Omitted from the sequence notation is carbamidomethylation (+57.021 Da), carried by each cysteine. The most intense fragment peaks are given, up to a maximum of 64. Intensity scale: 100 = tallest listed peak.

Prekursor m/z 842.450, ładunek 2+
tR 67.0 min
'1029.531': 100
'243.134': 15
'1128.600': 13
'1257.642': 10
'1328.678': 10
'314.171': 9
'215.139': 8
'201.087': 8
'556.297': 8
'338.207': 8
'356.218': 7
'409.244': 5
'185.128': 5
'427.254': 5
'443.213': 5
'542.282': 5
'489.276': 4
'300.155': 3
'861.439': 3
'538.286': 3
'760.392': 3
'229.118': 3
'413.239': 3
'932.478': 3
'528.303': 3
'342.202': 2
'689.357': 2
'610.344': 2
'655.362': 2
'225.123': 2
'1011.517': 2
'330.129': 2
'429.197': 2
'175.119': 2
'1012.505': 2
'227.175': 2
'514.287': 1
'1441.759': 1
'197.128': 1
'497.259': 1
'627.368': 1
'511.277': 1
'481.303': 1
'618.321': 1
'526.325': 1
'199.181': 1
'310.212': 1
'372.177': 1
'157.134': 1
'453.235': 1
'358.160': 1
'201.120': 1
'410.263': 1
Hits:
- ELLAEVPATAAEGSGLR: 99%
PTMs: none
Monoisotopic mass: 1682.8839 Da
Intensity explained: 89%
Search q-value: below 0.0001
Neutral mass: 1682.885 Da
Fragment assignments:
- int(LA-CO), 157.134
- y1, 175.119
- int(LA), 185.128
- int(VP), 197.128
- int(LL-CO), 199.181
- int(AE), 201.087
- a2, 215.139
- b2-H2O, 225.123
- int(LL), 227.175
- int(EV), 229.118
- b2, 243.134
- int(AEV), 300.155
- int(LAE), 314.171
- b3-H2O, 338.207
- b3, 356.218
- b4-H2O, 409.244
- int(LAEV), 413.239
- b4, 427.254
- y5, 489.276
- a5, 528.303
- b5-H2O, 538.286
- b5, 556.297
- y6, 618.321
- a6, 627.368
- b6, 655.362
- y7, 689.357
- y8, 760.392
- y9, 861.439
- y10, 932.478
- y11-H2O, 1011.517
- y11-NH3, 1012.505
- y11, 1029.531
- y12, 1128.600
- y13, 1257.642
- y14, 1328.678
- y15, 1441.759

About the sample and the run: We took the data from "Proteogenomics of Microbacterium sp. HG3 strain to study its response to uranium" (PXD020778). Organism: Microbacterium sp. The sample: strain: HG3. Digested with trypsin. Note that the instrument was Q Exactive HF.